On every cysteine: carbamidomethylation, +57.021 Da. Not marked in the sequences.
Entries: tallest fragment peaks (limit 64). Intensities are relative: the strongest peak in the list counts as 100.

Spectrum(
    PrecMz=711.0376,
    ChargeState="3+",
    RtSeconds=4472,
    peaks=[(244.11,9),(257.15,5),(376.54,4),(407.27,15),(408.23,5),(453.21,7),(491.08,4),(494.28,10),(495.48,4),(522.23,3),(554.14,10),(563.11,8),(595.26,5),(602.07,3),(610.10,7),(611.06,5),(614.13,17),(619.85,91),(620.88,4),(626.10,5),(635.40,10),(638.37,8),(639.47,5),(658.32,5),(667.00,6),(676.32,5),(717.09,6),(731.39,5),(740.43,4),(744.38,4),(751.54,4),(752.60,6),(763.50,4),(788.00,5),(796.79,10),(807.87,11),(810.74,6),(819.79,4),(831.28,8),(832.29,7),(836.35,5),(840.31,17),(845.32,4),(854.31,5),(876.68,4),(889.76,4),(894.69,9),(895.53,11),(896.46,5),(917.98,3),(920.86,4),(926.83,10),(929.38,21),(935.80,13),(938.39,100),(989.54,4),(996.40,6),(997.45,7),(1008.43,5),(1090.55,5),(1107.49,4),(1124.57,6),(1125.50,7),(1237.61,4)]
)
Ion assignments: 244.11 -> y2; 257.15 -> b2; 407.27 -> y3; 408.23 -> y3 M+1; 453.21 -> b4; 494.28 -> y4; 522.23 -> b5-H2O; 554.14 -> y9-H2O 2+ or y9-NH3 2+; 595.26 -> y5; 635.40 -> b6-H2O; 763.50 -> b7-H2O; 796.79 -> y13 2+; 831.28 -> y14-H2O 2+ or y14-NH3 2+; 840.31 -> y14 2+; 889.76 -> y15 2+; 894.69 -> b8; 895.53 -> y7; 896.46 -> y7 M+1; 929.38 -> y16-H2O 2+ or y16-NH3 2+; 935.80 -> b16-H2O 2+; 938.39 -> y16 2+; 996.40 -> y8; 1124.57 -> y9; 1237.61 -> y10
Proposed peptide: [Formyl]-LDPVSLQILQTWNTSYPK
Estimated confidence: fairly high
PTMs: formylation on the N-terminus
Chemical formula: C98H151N23O30
Calculated mass: 2130.0997 Da
Intensity explained: 49%
Backbone bonds with an ion: 12 of 17
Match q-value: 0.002
Neutral mass: 2130.091 Da
Residues whose order the peaks leave open: L1-D2, L6-I8, W12-N13, P17-K18

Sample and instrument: Species listed for the study: Mus musculus and Rattus norvegicus. Proteolysis was carried out with trypsin. Fragmentation | CID. Fragment m/z values are accurate only to about 0.5.